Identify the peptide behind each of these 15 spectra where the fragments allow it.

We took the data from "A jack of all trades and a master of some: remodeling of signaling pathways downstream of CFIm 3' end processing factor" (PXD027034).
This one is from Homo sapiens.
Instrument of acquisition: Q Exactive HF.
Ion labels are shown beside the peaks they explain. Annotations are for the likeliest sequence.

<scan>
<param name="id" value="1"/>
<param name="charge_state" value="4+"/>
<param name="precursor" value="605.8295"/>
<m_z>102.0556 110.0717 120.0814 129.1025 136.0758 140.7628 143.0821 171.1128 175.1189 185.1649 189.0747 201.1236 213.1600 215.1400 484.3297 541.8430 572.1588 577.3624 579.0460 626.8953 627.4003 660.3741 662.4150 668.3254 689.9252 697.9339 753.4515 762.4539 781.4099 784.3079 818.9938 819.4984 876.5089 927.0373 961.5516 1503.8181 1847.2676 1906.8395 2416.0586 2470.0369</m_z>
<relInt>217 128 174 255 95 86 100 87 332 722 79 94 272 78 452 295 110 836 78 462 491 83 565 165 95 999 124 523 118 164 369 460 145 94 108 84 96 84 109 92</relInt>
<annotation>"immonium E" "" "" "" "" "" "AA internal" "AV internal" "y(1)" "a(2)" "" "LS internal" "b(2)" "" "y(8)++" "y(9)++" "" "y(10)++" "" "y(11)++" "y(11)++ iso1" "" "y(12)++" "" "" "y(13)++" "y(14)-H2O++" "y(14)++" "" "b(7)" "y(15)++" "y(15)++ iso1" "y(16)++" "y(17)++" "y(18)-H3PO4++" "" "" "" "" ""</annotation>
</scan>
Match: VLSTS[Phospho]TDLEAAVADALKKPVRR (confidence 50%); or VLS[Phospho]TSTDLEAAVADALKKPVRR (confidence 30%); or VLST[Phospho]STDLEAAVADALKKPVRR (confidence 15%)
The site of the modification is ambiguous.
Source protein: CLIP-associating protein 1 (CLASP1, Q7Z460); Protein's organism: Homo sapiens; Precursor neutral mass: 2419.289 Da

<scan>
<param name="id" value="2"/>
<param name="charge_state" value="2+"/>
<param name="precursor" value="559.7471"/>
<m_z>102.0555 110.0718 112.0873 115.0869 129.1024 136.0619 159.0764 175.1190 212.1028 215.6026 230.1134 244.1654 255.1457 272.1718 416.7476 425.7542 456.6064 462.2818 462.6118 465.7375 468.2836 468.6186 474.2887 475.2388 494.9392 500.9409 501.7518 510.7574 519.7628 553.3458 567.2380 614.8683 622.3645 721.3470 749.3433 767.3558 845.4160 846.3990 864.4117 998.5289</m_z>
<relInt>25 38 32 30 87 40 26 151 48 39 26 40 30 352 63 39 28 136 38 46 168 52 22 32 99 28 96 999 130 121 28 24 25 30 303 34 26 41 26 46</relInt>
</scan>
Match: not identified
Precursor neutral mass: 1117.480 Da

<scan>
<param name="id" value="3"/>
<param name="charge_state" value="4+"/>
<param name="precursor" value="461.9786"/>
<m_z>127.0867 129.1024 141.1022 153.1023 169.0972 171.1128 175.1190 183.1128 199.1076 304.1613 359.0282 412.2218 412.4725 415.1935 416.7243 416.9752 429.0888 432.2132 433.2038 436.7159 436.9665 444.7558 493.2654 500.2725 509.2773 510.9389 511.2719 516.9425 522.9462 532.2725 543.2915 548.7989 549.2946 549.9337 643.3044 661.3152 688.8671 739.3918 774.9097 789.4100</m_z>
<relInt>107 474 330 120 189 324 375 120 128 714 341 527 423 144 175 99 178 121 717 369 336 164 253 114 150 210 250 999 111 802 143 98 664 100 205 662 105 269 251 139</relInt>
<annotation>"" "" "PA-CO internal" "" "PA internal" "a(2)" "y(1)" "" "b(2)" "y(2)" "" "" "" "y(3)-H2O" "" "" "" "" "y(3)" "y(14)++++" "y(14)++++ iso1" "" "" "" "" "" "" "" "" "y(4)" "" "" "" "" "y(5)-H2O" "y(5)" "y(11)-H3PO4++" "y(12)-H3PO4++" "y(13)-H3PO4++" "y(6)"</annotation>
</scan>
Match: TPATKRSFS[Phospho]KEVEER (confidence 50%); or TPATKRS[Phospho]FSKEVEER (confidence 40%); or TPAT[Phospho]KRSFSKEVEER (confidence 5%)
The site of the modification is ambiguous.
Source protein: Eukaryotic translation initiation factor 4 gamma 1 (EIF4G1, Q04637); Protein's organism: Homo sapiens; Precursor neutral mass: 1843.885 Da

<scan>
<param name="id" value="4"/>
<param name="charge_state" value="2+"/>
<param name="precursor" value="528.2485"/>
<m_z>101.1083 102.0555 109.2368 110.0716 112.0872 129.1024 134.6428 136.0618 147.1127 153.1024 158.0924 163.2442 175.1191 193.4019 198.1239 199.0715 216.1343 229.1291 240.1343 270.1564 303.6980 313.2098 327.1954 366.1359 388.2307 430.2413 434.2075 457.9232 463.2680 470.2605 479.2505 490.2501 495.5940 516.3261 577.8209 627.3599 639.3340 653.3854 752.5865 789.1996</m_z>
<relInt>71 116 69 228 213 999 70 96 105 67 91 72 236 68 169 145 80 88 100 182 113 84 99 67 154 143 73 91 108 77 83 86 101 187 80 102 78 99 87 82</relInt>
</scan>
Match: unassigned
Precursor neutral mass: 1054.482 Da

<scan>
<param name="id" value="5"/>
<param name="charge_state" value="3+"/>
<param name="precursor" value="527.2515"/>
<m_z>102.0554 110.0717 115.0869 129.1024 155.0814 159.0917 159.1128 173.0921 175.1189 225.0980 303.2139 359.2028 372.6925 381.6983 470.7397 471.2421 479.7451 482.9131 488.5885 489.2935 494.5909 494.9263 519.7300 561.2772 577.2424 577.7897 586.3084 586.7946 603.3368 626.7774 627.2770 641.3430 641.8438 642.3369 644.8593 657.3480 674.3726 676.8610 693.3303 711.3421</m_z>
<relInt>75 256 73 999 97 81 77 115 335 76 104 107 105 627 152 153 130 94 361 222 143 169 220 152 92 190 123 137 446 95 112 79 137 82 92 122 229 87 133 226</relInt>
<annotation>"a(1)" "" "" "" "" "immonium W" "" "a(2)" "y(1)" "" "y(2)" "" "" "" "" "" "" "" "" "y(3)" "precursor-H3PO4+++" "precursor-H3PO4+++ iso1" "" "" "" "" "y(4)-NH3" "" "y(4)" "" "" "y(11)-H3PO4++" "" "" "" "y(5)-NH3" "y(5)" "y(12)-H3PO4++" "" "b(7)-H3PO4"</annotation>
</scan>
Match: EAVREGS[Phospho]PANWKR (confidence 99%)
Precursor error: +1.4 ppm; Bond coverage: 5 of 12; Source protein: Actin-like protein 6A (ACTL6A, O96019); Protein's organism: Homo sapiens; Precursor neutral mass: 1578.733 Da

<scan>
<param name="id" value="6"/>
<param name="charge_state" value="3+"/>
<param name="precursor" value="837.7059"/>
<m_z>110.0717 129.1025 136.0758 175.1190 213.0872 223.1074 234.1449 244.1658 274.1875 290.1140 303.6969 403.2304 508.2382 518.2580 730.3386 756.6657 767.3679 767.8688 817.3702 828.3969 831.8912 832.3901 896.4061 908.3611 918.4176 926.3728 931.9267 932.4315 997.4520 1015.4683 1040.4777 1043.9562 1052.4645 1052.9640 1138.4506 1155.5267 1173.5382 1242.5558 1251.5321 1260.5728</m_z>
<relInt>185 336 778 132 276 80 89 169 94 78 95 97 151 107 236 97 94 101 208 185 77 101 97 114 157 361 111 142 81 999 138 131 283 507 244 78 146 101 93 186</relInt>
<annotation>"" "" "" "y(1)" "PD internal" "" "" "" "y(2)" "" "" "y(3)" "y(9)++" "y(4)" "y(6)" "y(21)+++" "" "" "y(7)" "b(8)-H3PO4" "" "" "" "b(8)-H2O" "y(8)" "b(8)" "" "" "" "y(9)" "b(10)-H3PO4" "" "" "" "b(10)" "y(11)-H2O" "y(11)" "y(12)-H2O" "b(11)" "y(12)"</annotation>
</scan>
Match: SRSLS[Phospho]NSNPDISGTPTSPDDEVR (confidence 40%); or SRS[Phospho]LSNSNPDISGTPTSPDDEVR (confidence 35%); or S[Phospho]RSLSNSNPDISGTPTSPDDEVR (confidence 10%); or SRSLSNS[Phospho]NPDISGTPTSPDDEVR (confidence 10%)
The site of the modification is ambiguous.
Source protein: Dedicator of cytokinesis protein 7 (DOCK7, Q96N67); Protein's organism: Homo sapiens; Precursor neutral mass: 2510.096 Da

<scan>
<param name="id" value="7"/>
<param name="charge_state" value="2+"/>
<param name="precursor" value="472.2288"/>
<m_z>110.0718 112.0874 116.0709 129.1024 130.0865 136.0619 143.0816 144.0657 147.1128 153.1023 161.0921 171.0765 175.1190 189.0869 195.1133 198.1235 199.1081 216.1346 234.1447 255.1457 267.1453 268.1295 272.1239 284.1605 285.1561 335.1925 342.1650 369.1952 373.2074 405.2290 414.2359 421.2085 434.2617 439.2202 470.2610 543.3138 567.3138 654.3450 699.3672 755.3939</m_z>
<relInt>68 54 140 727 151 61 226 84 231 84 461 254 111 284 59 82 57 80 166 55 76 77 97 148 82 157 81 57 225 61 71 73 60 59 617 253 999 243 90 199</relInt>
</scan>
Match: no reliable match
Precursor neutral mass: 942.443 Da

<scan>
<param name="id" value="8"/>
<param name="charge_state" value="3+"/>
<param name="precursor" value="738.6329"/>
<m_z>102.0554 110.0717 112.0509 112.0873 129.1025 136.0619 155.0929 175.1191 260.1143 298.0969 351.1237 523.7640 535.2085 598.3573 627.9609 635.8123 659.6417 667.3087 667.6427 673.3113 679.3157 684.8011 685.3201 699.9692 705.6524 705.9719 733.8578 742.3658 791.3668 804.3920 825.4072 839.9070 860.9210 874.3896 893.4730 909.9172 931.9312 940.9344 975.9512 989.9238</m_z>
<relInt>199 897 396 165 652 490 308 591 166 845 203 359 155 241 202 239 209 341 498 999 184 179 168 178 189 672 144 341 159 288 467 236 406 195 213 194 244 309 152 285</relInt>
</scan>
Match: no confident match
Precursor neutral mass: 2212.877 Da

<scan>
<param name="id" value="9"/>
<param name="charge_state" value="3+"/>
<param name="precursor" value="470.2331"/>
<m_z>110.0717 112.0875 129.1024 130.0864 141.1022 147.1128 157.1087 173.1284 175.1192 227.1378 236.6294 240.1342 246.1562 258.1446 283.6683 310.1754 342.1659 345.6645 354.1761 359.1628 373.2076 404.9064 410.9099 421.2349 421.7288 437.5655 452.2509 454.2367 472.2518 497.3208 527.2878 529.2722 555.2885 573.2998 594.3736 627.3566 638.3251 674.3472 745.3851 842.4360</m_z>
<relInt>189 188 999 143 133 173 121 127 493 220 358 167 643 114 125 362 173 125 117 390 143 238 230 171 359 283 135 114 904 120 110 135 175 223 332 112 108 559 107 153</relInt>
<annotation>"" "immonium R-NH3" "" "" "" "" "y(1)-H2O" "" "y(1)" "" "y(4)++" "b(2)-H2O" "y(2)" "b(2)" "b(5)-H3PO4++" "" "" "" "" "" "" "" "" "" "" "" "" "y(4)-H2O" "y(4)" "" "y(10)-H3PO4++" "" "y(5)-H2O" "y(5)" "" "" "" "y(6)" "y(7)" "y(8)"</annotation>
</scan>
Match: KEKT[Phospho]PATTPEAR (confidence 99%)
Precursor error: +1.1 ppm; Bond coverage: 8 of 11; Source protein: THO complex subunit 2 (THOC2, Q8NI27); Protein's organism: Homo sapiens; Precursor neutral mass: 1407.677 Da

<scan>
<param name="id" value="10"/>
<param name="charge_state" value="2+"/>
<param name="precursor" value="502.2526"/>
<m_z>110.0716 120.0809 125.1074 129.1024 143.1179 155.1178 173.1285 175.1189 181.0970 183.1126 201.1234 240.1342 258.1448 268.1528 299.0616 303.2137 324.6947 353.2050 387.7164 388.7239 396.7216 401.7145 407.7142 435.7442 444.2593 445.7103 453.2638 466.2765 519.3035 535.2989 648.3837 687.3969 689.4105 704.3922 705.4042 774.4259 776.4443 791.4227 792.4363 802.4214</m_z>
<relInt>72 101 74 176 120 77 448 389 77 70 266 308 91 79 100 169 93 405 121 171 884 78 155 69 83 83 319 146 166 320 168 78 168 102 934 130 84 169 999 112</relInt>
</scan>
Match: unknown
Precursor neutral mass: 1002.491 Da

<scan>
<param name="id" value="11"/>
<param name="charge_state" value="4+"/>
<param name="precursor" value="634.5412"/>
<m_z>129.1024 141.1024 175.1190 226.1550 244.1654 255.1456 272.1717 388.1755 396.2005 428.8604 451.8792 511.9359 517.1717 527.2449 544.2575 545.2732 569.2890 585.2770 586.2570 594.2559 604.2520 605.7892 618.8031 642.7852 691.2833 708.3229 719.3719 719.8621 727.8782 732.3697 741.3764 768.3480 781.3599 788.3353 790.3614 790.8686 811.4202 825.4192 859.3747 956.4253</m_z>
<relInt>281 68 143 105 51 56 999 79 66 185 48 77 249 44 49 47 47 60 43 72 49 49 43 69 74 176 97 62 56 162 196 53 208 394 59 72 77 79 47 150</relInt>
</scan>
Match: unassigned
Precursor neutral mass: 2534.136 Da

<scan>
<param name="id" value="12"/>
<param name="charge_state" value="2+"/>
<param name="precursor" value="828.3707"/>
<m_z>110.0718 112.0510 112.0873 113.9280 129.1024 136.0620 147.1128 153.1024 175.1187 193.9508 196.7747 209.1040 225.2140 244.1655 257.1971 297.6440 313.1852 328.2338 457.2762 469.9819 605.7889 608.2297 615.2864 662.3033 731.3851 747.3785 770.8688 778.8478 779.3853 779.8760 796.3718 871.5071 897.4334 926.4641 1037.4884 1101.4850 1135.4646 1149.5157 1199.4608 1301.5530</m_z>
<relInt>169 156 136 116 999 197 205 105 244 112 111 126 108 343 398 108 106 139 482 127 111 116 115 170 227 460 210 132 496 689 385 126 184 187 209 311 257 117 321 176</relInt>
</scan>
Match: no confident match
Precursor neutral mass: 1654.727 Da

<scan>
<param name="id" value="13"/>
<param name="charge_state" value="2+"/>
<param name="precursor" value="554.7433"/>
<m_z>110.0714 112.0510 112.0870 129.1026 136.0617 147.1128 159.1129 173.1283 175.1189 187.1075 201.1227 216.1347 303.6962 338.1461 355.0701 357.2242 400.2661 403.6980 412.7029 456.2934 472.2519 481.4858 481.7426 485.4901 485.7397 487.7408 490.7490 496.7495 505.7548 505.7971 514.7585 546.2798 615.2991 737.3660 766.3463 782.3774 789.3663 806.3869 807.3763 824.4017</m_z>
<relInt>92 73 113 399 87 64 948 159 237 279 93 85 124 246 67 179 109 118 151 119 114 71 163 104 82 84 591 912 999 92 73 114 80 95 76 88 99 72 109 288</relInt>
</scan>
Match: not identified
Precursor neutral mass: 1107.472 Da

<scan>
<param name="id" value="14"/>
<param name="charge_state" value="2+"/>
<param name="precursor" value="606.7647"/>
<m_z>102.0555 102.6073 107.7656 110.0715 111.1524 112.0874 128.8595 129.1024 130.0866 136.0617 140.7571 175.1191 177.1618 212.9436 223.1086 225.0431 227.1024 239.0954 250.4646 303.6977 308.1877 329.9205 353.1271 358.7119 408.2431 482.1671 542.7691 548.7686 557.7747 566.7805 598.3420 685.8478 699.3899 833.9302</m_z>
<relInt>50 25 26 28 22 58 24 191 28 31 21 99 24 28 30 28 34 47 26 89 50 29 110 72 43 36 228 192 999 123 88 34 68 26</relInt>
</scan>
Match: no reliable match
Precursor neutral mass: 1211.515 Da

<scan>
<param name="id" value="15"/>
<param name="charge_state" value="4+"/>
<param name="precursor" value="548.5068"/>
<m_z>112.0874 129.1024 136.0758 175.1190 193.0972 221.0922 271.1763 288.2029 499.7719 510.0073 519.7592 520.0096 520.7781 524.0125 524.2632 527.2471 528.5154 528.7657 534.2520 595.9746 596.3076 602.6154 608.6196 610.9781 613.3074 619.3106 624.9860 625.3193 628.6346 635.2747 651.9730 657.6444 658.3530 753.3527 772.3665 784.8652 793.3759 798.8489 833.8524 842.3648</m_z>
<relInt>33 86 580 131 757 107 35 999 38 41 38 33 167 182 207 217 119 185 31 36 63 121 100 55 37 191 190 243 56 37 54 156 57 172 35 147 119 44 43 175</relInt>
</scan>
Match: unknown
Precursor neutral mass: 2189.998 Da